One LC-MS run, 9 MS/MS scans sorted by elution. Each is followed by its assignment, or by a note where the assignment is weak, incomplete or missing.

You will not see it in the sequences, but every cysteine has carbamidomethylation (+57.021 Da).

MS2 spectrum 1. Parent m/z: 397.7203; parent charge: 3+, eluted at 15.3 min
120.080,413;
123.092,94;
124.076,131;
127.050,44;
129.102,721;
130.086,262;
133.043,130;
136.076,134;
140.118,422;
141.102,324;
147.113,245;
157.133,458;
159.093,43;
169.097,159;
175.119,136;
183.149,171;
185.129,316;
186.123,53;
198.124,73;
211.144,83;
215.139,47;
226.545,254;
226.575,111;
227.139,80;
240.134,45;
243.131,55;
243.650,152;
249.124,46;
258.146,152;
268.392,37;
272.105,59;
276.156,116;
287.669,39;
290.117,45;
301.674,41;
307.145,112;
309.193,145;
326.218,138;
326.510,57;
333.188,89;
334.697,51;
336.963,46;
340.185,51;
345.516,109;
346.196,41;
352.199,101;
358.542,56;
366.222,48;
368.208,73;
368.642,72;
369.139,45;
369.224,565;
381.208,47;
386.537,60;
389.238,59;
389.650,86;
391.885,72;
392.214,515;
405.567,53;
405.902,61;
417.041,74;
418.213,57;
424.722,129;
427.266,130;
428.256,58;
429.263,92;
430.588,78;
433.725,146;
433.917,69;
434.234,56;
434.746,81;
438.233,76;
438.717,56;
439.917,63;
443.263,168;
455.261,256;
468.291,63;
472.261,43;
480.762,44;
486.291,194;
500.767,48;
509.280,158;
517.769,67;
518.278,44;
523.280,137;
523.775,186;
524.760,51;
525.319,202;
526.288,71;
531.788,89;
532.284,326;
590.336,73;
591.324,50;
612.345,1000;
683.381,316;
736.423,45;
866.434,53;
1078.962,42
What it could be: no reliable match
Precursor neutral mass: 1190.139 Da

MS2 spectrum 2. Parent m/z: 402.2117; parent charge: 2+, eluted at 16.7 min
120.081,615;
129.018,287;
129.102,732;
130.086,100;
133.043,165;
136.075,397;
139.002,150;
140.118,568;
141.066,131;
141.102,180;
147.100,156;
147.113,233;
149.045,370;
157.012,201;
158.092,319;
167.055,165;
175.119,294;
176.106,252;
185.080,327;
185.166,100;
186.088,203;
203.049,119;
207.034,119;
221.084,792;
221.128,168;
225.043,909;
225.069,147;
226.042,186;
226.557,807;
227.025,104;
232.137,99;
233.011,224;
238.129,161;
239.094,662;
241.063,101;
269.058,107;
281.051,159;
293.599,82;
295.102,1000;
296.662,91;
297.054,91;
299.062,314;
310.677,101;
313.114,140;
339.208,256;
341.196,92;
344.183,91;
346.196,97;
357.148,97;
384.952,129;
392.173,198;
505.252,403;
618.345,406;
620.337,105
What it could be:
* NALLCGR	probable, 85%
Elemental formula: C32H58N12O10S | Matched intensity: 14% | Cleavages seen: 5 of 6 | Precursor neutral mass: 802.409 Da | Order taken from the database: N1-A2
Assigned peaks: y1 175.119, y2 232.137, y3 392.173, y4 505.252, y5 618.345, b2 186.088, a2 158.092, Imm-C(cam) 133.043

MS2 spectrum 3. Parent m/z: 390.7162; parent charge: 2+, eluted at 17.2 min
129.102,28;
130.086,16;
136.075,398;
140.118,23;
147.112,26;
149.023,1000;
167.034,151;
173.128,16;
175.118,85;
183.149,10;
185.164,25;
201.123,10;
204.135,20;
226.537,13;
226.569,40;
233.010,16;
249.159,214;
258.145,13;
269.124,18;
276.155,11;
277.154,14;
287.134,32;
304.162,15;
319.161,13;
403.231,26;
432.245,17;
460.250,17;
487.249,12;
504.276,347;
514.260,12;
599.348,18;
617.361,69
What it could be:
* KGYLDGK	favoured, 65%
Precursor neutral mass: 779.418 Da
Assigned peaks: y1 147.112, y2 204.135, y3 319.161, y4 432.245, y1-H2O 129.102, y1-NH3 130.086, Imm-Y 136.075

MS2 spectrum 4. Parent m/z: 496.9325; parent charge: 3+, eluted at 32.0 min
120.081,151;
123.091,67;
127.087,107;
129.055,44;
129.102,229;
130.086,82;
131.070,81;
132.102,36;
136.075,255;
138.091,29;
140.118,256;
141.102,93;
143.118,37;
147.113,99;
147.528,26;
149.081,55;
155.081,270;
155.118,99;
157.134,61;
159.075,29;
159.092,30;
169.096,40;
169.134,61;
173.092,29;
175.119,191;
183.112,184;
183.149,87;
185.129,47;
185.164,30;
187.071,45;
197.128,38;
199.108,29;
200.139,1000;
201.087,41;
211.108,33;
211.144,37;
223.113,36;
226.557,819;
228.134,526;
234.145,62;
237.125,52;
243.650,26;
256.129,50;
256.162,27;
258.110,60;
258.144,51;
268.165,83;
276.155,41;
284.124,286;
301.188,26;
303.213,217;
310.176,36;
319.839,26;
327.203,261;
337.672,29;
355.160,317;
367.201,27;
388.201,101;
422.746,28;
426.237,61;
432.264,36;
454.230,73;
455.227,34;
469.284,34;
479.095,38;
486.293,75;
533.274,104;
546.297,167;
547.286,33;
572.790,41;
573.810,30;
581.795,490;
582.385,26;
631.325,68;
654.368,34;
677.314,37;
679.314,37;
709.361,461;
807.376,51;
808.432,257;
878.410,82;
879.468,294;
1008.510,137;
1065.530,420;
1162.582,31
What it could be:
* NLVPGEAVYNEKR	secure, 99%
Elemental formula: C65H105N19O21 | Matched intensity: 63% | Cleavages seen: 10 of 12 | Precursor neutral mass: 1487.776 Da | Order taken from the database: N1-L2, N10-E11
Assigned peaks: y1 175.119, y2 303.213, y4 546.297, y5 709.361, y6 808.432, y7 879.468, y8 1008.510, y9 1065.530, y9(2+) 533.274, y10 1162.582, y10(2+) 581.795, y10(3+) 388.201, y11(2+) 631.325, b2 228.134, b3 327.203, y10-H2O(2+) 572.790, b2-NH3 211.108, b3-NH3 310.176, a2 200.139, int(PG-CO) 127.087, int(PG) 155.081, int(GE-CO) 159.075, int(VP-CO) 169.134, int(EA-CO) 173.092, int(GE) 187.071, int(VP) 197.128, int(EA) 201.087, int(GEA) 258.110, int(EK) 258.144, int(PGE) 284.124, int(PGEA) 355.160, int(PGEAV) 454.230, Imm-Y 136.075

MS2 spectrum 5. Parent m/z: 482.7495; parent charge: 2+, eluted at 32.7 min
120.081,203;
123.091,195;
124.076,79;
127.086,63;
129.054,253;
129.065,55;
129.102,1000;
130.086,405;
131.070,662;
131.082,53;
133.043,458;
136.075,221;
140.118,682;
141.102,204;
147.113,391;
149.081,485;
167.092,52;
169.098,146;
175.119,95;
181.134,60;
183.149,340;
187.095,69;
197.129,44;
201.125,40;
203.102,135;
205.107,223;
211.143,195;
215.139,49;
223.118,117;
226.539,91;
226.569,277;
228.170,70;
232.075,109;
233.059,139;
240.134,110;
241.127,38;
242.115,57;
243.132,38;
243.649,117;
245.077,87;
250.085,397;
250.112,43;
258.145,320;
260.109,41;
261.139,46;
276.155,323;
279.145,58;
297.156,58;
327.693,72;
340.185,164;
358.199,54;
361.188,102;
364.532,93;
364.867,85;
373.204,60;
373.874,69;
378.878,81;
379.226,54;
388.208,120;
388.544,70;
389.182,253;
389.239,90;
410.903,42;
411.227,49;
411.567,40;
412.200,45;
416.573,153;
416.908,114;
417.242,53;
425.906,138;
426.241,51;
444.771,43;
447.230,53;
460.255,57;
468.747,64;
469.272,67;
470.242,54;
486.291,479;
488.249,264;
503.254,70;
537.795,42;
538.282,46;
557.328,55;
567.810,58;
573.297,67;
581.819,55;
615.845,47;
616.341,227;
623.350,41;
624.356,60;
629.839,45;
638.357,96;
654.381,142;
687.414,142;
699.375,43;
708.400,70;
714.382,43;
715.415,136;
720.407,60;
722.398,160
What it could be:
* KVPSGFVCA	probable, 90%
Elemental formula: C43H69N11O12S | Matched intensity: 14% | Cleavages seen: 4 of 8 | Precursor neutral mass: 963.484 Da | Order taken from the database: K1-V2, P3-G5, C8-A9
Assigned peaks: y2 250.085, b2 228.170, b5 469.272, b6 616.341, b7 715.415, y2-H2O 232.075, b2-NH3 211.143, a7 687.414, Imm-F 120.081, Imm-C(cam) 133.043

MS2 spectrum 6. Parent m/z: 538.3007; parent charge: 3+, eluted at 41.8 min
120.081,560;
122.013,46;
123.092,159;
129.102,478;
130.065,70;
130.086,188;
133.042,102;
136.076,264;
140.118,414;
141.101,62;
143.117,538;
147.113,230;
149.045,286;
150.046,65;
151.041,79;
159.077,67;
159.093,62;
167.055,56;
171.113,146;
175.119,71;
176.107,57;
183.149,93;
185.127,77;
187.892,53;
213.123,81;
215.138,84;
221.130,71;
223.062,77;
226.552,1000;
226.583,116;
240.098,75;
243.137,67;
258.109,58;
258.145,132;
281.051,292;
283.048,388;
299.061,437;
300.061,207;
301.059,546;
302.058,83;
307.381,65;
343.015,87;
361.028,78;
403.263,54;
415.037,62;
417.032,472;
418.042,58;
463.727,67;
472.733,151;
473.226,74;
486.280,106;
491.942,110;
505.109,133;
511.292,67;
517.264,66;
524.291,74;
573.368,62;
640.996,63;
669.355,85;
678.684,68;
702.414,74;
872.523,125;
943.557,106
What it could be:
* AVELEQAGLEAVQKK	probable, 90%
Elemental formula: C70H121N19O24 | Matched intensity: 20% | Cleavages seen: 7 of 14 | Precursor neutral mass: 1611.880 Da | Order taken from the database: A1-V2, E3-Q6, G8-L9, A11-V12, Q13-K14
Assigned peaks: y1 147.113, y3 403.263, y5 573.368, y6 702.414, y8 872.523, y9 943.557, b2 171.113, y1-H2O 129.102, y1-NH3 130.086, a2 143.117

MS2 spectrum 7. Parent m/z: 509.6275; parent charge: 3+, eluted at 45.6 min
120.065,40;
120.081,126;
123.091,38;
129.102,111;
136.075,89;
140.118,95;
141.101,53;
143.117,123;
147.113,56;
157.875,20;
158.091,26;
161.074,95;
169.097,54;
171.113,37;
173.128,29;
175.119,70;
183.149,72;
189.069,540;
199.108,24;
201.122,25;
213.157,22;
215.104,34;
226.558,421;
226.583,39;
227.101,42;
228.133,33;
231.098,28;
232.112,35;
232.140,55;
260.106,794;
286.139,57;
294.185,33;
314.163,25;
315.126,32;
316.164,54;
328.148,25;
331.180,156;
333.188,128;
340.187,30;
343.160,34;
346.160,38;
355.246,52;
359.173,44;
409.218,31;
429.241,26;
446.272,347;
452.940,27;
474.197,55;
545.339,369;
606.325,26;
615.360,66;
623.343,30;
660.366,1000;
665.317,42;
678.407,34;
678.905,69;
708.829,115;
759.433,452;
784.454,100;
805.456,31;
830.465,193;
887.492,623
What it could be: unidentified
Precursor neutral mass: 1525.861 Da
Several fragments fit a peptide of similar m/z: MGAVDVLTGR/2 at m/z 509.77, with y1 175.119, b2 189.069, y2 232.140, b3 260.106, y3 333.188, b4 359.173, y4 446.272, y5 545.339, y6 660.366, y7 759.433, y9 887.492

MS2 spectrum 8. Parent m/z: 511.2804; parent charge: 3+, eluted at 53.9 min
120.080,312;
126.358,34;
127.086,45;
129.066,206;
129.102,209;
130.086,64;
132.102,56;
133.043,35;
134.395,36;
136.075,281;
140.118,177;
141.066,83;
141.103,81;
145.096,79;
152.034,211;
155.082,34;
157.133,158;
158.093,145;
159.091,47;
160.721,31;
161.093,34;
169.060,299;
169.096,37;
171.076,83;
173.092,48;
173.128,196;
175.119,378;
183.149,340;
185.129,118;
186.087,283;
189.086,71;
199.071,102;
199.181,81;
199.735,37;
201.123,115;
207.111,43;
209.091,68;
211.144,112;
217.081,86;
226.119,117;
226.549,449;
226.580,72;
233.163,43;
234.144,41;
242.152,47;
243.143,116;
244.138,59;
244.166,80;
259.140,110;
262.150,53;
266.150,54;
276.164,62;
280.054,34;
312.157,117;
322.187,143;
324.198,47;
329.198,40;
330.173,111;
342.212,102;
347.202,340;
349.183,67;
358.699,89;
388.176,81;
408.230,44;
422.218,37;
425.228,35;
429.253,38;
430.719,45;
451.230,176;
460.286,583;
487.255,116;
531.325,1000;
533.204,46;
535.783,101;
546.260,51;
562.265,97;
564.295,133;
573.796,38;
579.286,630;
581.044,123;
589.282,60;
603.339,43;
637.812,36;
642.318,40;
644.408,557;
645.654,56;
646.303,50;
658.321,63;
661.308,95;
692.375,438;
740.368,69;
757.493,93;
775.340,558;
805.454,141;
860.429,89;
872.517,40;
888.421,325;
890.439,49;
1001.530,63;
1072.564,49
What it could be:
* NKVSCADILALATR	secure, 99%
Elemental formula: C64H114N20O21S | Matched intensity: 37% | Cleavages seen: 11 of 13 | Precursor neutral mass: 1530.819 Da | Order taken from the database: N1-K2, S4-C5
Assigned peaks: y1 175.119, y2 276.164, y3 347.202, y4 460.286, y5 531.325, y6 644.408, y7 757.493, y8 872.517, b2 243.143, b3 342.212, b5 589.282, b7 775.340, b7(2+) 388.176, b8 888.421, y1-NH3 158.093, y2-NH3 259.140, y3-H2O 329.198, y3-NH3 330.173, b2-NH3 226.119, b3-H2O 324.198, a8 860.429, Imm-C(cam) 133.043

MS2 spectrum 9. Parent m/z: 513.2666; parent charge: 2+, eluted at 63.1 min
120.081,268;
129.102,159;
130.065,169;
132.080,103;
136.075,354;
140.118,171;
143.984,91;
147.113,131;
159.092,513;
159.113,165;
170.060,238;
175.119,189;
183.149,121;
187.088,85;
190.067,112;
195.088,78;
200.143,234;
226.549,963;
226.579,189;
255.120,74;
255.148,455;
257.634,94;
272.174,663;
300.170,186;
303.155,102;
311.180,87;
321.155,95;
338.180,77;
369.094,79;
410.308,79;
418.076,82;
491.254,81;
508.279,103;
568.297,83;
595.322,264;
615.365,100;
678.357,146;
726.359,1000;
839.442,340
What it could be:
* WLMSLGYR	secure, 99%
Elemental formula: C48H72N12O11S | Matched intensity: 45% | Cleavages seen: 6 of 7 | Organism: Arabidopsis thaliana | Precursor neutral mass: 1024.519 Da | Order taken from the database: L5-G6
Assigned peaks: y1 175.119, y2 338.180, y4 508.279, y5 595.322, y6 726.359, y7 839.442, b2 300.170, y2-NH3 321.155, y4-NH3 491.254, a2 272.174, Imm-Y 136.075, Imm-W 159.092

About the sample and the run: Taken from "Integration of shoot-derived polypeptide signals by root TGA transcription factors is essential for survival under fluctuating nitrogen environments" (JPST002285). The origin of the sample is Arabidopsis thaliana. Proteolysis was carried out with trypsin. MS2 spectra: HCD, acquired on Orbitrap Exploris 480.